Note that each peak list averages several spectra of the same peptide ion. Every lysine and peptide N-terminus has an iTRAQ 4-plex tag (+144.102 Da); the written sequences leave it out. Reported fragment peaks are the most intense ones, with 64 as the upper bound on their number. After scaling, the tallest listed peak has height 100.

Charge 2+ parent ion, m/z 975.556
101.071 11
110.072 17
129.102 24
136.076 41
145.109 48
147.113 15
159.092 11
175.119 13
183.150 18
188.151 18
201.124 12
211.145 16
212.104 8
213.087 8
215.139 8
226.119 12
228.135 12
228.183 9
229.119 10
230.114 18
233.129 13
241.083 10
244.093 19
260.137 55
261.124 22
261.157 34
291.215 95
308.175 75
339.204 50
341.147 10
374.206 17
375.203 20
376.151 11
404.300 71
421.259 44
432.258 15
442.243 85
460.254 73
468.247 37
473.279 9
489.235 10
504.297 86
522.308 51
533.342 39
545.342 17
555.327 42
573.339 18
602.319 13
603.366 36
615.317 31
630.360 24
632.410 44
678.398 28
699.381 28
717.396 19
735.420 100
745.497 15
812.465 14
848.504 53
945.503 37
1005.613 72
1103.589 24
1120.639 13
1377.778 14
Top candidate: DLSIGSIDPYIVELK
Conf.: confident
Modified residues: only the fixed ones
Formula: C84[13C]6H148N18[15N]2O27
Backbone bonds with an ion: 12 of 14
Annotated peaks:
101.071 11 ?
110.072 17 ?
129.102 24 ?
136.076 41 imm. Y
145.109 48 tag ion
147.113 15 ?
159.092 11 ?
175.119 13 ?
183.150 18 ?
188.151 18 ?
201.124 12 LS internal
211.145 16 ?
212.104 8 ?
213.087 8 DP internal
215.139 8 ?
226.119 12 ?
228.135 12 ?
228.183 9 ?
229.119 10 ID internal
230.114 18 ?
233.129 13 PY-CO internal
241.083 10 ?
244.093 19 ?
260.137 55 b1+
261.124 22 PY internal
261.157 34 ?
291.215 95 y1+
308.175 75 ?
339.204 50 ?
341.147 10 ?
374.206 17 PYI internal
375.203 20 ?
376.151 11 DPY internal
404.300 71 y2+
421.259 44 ?
432.258 15 a3+
442.243 85 b3-H2O+
460.254 73 b3+
468.247 37 ?
473.279 9 PYIV internal
489.235 10 IDPY internal
504.297 86 ?
522.308 51 ?
533.342 39 y3+
545.342 17 a4+
555.327 42 b4-H2O+
573.339 18 b4+
602.319 13 PYIVE internal
603.366 36 ?
615.317 31 ?
630.360 24 b5+
632.410 44 y4+
678.398 28 ?
699.381 28 b6-H2O+
717.396 19 b6+
735.420 100 ?
745.497 15 y5+
812.465 14 b7-H2O+
848.504 53 ?
945.503 37 b8+
1005.613 72 y7+
1103.589 24 ?
1120.639 13 y8+
1377.778 14 y11+

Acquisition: Sampled organism(s): Plasmodium falciparum. For these spectra the fragmentation method was HCD.